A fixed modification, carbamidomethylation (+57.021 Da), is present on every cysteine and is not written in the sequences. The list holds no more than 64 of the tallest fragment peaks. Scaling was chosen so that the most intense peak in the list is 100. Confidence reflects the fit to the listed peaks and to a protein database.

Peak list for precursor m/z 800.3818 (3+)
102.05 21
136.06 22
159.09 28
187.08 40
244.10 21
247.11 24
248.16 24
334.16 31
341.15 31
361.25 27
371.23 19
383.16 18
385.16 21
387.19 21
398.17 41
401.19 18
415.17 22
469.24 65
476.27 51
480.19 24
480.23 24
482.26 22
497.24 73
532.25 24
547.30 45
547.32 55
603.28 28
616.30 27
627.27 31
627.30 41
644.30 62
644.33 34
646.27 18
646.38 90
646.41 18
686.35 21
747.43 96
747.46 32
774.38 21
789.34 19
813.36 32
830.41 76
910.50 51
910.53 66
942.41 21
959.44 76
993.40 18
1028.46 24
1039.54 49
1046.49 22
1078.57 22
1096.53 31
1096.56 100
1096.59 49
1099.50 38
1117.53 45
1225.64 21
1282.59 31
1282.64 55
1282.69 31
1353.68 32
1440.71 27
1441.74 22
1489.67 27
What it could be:
* PENGVFWESAGEGEYTVADITK	99%
PTMs: none
Theoretical neutral mass: 2398.0965 Da
Intensity explained: 47%
Cleavages seen: 15 of 21
Source protein: Chaperone protein HtpG (htpG, P0A6Z5)
Measured neutral mass: 2398.124 Da
Stretches of unproven order: P1-N3, W7-E8, G11-E12, V17-A18, T21-K22
Interpreted peaks: y2 = 248.16; int. FW = 334.16; b3 = 341.15; y3 = 361.25; int. TVAD = 387.19; b4 = 398.17; y4 = 476.27; b5 = 497.24; b6-NH3 = 627.27; b6 = 644.30; y6 = 646.38; y7 = 747.43; b7-NH3 = 813.36; y8 = 910.50; b8-NH3 = 942.41; b8 = 959.44; b9-H2O = 1028.46; y9 = 1039.54; y10 = 1096.56; b10-H2O = 1099.50; y12 = 1282.64; y13 = 1353.68; y14 = 1440.71

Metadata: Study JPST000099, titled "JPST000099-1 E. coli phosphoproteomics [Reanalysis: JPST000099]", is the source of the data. This sample is of Escherichia coli origin. Experimental condition: extract: phosphopeptide enrichment. Protease used: trypsin. The data come from TripleTOF 5600.